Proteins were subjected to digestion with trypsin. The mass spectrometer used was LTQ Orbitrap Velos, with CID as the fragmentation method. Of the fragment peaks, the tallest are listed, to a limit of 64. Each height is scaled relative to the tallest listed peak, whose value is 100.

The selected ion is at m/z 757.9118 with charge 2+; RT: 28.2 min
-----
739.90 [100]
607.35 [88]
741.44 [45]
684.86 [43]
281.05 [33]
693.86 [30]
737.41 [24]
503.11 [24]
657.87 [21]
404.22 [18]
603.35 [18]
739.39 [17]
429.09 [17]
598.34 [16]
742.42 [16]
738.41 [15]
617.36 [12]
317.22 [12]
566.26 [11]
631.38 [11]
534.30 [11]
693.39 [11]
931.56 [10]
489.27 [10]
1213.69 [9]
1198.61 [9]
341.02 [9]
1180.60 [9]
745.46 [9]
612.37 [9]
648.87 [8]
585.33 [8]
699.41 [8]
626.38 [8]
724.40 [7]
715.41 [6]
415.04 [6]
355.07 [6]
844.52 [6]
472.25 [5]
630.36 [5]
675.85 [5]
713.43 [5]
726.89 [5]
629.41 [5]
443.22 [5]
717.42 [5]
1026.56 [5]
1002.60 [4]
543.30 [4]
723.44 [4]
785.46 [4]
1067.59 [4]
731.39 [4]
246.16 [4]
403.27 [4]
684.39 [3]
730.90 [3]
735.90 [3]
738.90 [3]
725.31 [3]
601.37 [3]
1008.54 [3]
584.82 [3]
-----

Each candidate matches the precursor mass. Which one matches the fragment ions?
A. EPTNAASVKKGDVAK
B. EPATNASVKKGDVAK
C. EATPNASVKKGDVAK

Candidate C. Matched b and y ion counts: 11 for A, 11 for B and 14 for C.

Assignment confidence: very strong, 99%
Matched peaks:
317.22 → y3
489.27 → y5
617.36 → y6
745.46 → y7
844.52 → y8
931.56 → y9
1002.60 → y10
1213.69 → y12
607.35 → y12^2+
657.87 → y13^2+
693.39 → y14^2+
1026.56 → b10
1198.61 → b12
684.86 → b14^2+
598.34 → y12-H2O^2+
648.87 → y13-H2O^2+
684.39 → y14-H2O^2+
566.26 → b6-H2O
1008.54 → b10-H2O
1180.60 → b12-H2O
675.85 → b14-H2O^2+